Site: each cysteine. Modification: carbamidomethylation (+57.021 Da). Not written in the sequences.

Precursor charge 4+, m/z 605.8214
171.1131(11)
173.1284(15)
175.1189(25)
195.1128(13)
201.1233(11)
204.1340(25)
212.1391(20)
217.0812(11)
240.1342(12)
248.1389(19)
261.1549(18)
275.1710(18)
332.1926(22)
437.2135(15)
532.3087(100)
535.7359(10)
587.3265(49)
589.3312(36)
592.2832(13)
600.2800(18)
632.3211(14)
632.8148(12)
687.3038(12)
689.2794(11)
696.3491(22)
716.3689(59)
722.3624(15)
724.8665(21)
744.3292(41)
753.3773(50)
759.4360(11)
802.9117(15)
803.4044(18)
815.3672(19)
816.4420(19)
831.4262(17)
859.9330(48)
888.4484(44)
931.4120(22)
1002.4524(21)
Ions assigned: none made
Shortlist: unassigned

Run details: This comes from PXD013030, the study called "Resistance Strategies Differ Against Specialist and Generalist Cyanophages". The protein sample was treated with trypsin for digestion. Measured on Q Exactive (HCD).